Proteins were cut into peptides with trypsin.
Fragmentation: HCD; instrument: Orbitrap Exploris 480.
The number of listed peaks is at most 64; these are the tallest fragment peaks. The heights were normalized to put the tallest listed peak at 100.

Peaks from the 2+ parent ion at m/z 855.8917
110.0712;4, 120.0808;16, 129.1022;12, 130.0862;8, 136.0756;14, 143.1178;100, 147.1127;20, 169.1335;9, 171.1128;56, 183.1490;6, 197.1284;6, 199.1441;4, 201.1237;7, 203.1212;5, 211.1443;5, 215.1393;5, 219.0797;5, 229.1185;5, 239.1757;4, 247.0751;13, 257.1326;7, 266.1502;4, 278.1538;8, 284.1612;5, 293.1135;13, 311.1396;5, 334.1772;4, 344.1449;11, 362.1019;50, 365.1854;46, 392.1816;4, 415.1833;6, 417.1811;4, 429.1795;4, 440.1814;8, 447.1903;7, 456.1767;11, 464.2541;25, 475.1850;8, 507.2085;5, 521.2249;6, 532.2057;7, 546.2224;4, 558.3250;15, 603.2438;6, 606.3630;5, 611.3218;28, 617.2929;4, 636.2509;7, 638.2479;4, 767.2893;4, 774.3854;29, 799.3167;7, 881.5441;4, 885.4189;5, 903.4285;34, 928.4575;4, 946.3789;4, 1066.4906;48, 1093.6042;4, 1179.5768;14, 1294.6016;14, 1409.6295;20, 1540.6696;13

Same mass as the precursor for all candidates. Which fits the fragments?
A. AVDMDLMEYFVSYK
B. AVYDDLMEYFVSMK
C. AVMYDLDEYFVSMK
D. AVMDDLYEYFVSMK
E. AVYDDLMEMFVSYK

Answer: D
Tally of matched b and y ions: 8 for A, 10 for B, 10 for C, 15 for D and 6 for E.

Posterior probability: 99%
Assigned peaks:
| m/z | ion |
|---|---|
| 147.1127 | y1 |
| 278.1538 | y2 |
| 365.1854 | y3 |
| 464.2541 | y4 |
| 611.3218 | y5 |
| 774.3854 | y6 |
| 903.4285 | y7 |
| 1066.4906 | y8 |
| 1179.5768 | y9 |
| 1294.6016 | y10 |
| 1409.6295 | y11 |
| 1540.6696 | y12 |
| 171.1128 | b2 |
| 417.1811 | b4 |
| 532.2057 | b5 |
| 129.1022 | y1-H2O |
| 130.0862 | y1-NH3 |
| 885.4189 | y7-H2O |
| 143.1178 | a2 |
| 201.1237 | int DL-CO |
| 219.0797 | int SM |
| 229.1185 | int DL |
| 247.0751 | int MD |
| 293.1135 | int YE |
| 311.1396 | int YF |
| 334.1772 | int FVS |
| 344.1449 | int DDL |
| 362.1019 | int MDD |
| 392.1816 | int DLY |
| 440.1814 | int EYF |
| 456.1767 | int YEY |
| 475.1850 | int MDDL |
| 507.2085 | int DDLY |
| 521.2249 | int DLYE |
| 603.2438 | int YEYF |
| 120.0808 | imm. F |
| 136.0756 | imm. Y |